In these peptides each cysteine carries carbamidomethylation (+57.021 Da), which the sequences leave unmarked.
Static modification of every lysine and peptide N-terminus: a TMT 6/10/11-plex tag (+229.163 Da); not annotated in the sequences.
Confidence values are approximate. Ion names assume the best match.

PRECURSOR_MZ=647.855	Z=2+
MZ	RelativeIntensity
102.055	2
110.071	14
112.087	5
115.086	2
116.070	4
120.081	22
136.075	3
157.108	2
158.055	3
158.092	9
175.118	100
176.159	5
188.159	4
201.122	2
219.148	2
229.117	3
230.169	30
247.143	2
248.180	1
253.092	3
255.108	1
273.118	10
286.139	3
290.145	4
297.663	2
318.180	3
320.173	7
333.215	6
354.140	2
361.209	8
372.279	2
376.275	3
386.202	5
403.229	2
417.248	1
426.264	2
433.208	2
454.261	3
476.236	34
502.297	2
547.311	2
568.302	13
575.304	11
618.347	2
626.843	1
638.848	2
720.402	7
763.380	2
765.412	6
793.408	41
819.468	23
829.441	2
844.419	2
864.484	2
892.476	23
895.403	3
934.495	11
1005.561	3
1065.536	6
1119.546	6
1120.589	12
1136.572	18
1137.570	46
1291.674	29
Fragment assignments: [(175.118, "y1"), (290.145, "y2"), (403.229, "y3"), (502.297, "y4"), (720.402, "y6"), (819.468, "y7"), (934.495, "y8"), (361.209, "b1"), (476.236, "b2"), (575.304, "b3"), (793.408, "b5"), (892.476, "b6"), (1005.561, "b7"), (1120.589, "b8"), (157.108, "y1-H2O"), (158.092, "y1-NH3"), (273.118, "y2-NH3"), (386.202, "y3-NH3"), (333.215, "a1"), (547.311, "a3"), (765.412, "a5"), (864.484, "a6"), (638.848, "precursor-H2O(2+)"), (201.122, "internal-ID-CO"), (219.148, "internal-FV-CO"), (229.117, "internal-ID"), (247.143, "internal-FV"), (286.139, "internal-DVA"), (318.180, "internal-VAF"), (417.248, "internal-VAFV"), (433.208, "internal-DVAF"), (112.087, "immonium R-NH3"), (120.081, "immonium F"), (230.169, "intact tag")]
Putative peptide: MDVAFVIDR [99%]
Modifications: only the fixed ones
Chemical formula: C55[13C]4H96N13[15N]O16S
Theoretical neutral mass: 1293.6954 Da
Matched intensity: 67%
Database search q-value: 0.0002
Protein match: VWFA domain-containing protein (NEMVEDRAFT_v1g238863, A7RK44)
Order not shown by the fragments: A4-F5

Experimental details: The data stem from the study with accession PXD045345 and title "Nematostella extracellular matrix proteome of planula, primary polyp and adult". Species: Nematostella vectensis. Protease: trypsin. Instrument | Q Exactive.